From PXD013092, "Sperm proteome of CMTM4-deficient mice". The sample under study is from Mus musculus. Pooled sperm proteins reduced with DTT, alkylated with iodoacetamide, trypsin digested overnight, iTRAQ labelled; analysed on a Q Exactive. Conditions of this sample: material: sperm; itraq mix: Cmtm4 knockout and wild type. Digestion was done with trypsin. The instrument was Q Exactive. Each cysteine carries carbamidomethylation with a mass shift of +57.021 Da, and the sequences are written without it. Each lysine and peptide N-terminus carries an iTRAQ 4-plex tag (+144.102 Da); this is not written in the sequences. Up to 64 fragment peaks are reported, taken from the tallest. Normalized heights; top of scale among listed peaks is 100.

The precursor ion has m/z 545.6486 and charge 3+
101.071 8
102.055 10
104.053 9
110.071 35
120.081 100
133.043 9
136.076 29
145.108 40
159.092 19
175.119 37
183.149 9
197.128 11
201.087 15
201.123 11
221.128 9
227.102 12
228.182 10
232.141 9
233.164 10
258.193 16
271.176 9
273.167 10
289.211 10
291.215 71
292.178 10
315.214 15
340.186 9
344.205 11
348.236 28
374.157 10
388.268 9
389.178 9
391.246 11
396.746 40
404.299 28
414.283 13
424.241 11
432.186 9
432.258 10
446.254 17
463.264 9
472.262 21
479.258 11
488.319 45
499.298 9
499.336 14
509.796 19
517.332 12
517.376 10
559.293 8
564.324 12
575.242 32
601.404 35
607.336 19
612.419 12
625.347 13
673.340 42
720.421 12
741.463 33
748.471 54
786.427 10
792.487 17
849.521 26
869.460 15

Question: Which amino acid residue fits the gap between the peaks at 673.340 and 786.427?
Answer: Between the peaks lies a gap of 113.087, matching leucine or isoleucine (L/I), for which the residue mass is 113.084.

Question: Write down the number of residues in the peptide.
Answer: Length: 13 residues.

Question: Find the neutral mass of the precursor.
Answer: Neutral mass: 1633.924 Da; formula: (m/z − 1.00728) × 3.

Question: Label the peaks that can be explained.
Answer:
- y1+ +R, 175.119
- y4+ +SIL, 488.319
- y5+ +L, 601.404
- y6+ +F, 748.471
- y7+ +T, 849.521
- b1+ +Q, 273.167
- b2+ +A, 344.205
- b3+ +Q, 472.262
- b4+ +S, 559.293
- b5+ +N, 673.340
- b6+ +L, 786.427
- y2-NH3+, 271.176
- b7-H2O+, 869.460
- Imm-Q, 101.071
- Imm-F, 120.081
- intact tag, 145.108

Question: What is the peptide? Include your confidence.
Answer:
- QAQSNLTFLSILR [0.99]